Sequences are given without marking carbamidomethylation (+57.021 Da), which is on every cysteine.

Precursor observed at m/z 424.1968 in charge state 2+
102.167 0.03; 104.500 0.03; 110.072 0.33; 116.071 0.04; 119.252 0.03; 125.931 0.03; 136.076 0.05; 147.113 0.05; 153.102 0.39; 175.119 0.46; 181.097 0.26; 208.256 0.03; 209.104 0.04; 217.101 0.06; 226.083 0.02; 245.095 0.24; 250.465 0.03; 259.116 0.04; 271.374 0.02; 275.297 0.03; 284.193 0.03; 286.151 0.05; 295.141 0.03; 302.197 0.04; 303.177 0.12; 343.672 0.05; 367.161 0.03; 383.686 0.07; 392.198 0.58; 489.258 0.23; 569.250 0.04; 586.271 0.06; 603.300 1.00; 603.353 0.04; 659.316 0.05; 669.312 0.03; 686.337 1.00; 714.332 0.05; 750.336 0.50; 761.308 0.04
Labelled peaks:
175.119,y1
303.177,y2
489.258,y3
603.300,y4
750.336,y5
245.095,b2
286.151,y2-NH3
586.271,y4-NH3
686.337,y5-CH4SO
367.161,y5-NH3++
181.097,b2-CH4SO
295.141,b3-CH4SO
217.101,a2
392.198,parent-CH4SO++
Suggested sequence: PM[+15.9949]NWQR (99%)
Modifications: oxidation on M2 | Elemental formula: C36H54N12O10S | Precursor error: -1.9 ppm | Intensity explained: 74% | Bond coverage: 5 of 5 | Species: Homo sapiens | Measured neutral mass: 846.379 Da

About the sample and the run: Organism(s): Homo sapiens. Sample details: extract: depleted plasma, basic reversed-phase peptide fraction; fraction: 4. enzyme=trypsin. MS/MS fragmentation: HCD.